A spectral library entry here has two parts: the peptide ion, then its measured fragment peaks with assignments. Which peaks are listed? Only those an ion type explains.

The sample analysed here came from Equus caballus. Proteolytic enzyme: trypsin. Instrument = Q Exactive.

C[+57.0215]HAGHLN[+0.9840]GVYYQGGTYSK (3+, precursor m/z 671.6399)
101.071 / 0.08 "immonium Q"
110.072 / 0.29 "immonium H"
129.102 / 0.32 "y1-18"
130.086 / 0.08 "y1-17"
133.043 / 0.07 "a1"
136.076 / 1.00 "immonium Y"
147.113 / 0.17 "y1"
234.145 / 0.17 "y2"
266.124 / 0.08 "int HAG"
282.111 / 0.06 "b5(2+)"
298.097 / 0.17 "b2"
369.134 / 0.03 "b3"
396.167 / 0.08 "b7(2+)"
397.208 / 0.07 "y3"
424.678 / 0.13 "b8(2+)"
474.214 / 0.06 "b9(2+)"
535.219 / 0.07 "a5"
563.215 / 0.16 "b5"
612.299 / 0.21 "y6"
676.298 / 0.05 "b6"
723.332 / 0.10 "y7-17"
740.357 / 0.05 "y7"
848.347 / 0.06 "b8"
903.421 / 0.10 "y8"
947.415 / 0.06 "b9"
1066.484 / 0.09 "y9"
Chance of being right: 0.98

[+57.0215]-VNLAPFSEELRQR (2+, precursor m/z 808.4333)
112.087 / 0.04 "immonium R-17"
120.081 / 0.11 "immonium F"
129.102 / 0.88 "a1"
175.119 / 0.24 "y1"
228.135 / 0.08 "int NL"
271.140 / 1.00 "b2"
384.224 / 0.41 "b3"
455.263 / 0.08 "b4"
572.364 / 0.08 "y4"
581.304 / 0.21 "y9(2+)"
616.822 / 0.06 "y10(2+)"
730.384 / 0.06 "y12(2+)"
730.887 / 0.07 "y12(2+) isotope"
799.922 / 0.07 "parent-17(2+)"
1144.576 / 0.34 "y9-17"
1161.605 / 0.24 "y9"
1215.608 / 0.12 "y10-17"
1232.640 / 0.08 "y10"
1345.713 / 0.06 "y11"
Chance of being right: 0.90

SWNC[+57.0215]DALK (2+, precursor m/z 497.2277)
129.102 / 0.86 "y1-18"
130.086 / 0.44 "y1-17"
147.113 / 0.85 "y1"
159.092 / 0.42 "immonium W"
246.124 / 1.00 "a2"
260.197 / 0.12 "y2"
274.119 / 0.26 "b2"
331.234 / 0.19 "y3"
347.102 / 0.19 "int C[+57.0215]DA"
390.108 / 0.25 "int NC[+57.0215]D"
446.263 / 0.13 "y4"
461.146 / 0.32 "int NC[+57.0215]DA"
606.292 / 0.13 "y5"
720.334 / 0.51 "y6"
Chance of being right: 0.99

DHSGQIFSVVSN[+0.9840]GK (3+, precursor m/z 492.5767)
101.071 / 0.13 "immonium Q"
110.072 / 0.44 "immonium H"
120.081 / 1.00 "immonium F"
129.102 / 0.94 "y1-18"
130.086 / 0.16 "y1-17"
147.113 / 0.22 "y1"
186.124 / 0.16 "y2-18"
204.134 / 0.31 "y2"
253.093 / 0.18 "b2"
319.162 / 0.18 "y3"
406.194 / 0.23 "y4"
525.206 / 0.35 "b5"
638.289 / 0.13 "b6"
691.362 / 0.10 "y7"
Chance of being right: 0.99

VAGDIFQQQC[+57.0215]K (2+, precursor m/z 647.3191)
101.071 / 0.19 "immonium Q"
120.081 / 0.79 "immonium F"
129.066 / 0.17 "int AG"
129.102 / 0.57 "y1-18"
130.086 / 0.24 "y1-17"
133.043 / 0.14 "immonium C(cam)"
143.118 / 1.00 "a2"
147.113 / 0.32 "y1"
171.113 / 0.94 "b2"
173.056 / 0.12 "int GD"
201.124 / 0.16 "int DI-28"
228.134 / 0.20 "b3"
229.118 / 0.07 "int DI"
244.093 / 0.51 "int AGD"
257.124 / 0.16 "int QQ"
276.135 / 0.18 "int FQ"
286.139 / 0.17 "int GDI"
289.133 / 0.09 "y2-18"
307.143 / 0.33 "y2"
343.161 / 0.43 "b4"
357.178 / 0.16 "int AGDI"
404.193 / 0.10 "int FQQ"
417.191 / 0.23 "y3-18"
418.174 / 0.21 "y3-17"
435.201 / 0.19 "y3"
504.244 / 0.10 "int DIFQ"
545.249 / 0.13 "y4-18"
546.233 / 0.29 "y4-17"
563.259 / 0.23 "y4"
674.293 / 0.19 "y5-17"
691.319 / 0.22 "y5"
838.387 / 0.53 "y6"
951.471 / 0.13 "y7"
1123.519 / 0.24 "y9"
1194.553 / 0.09 "y10"
1195.559 / 0.09 "y10 isotope"
Chance of being right: 0.99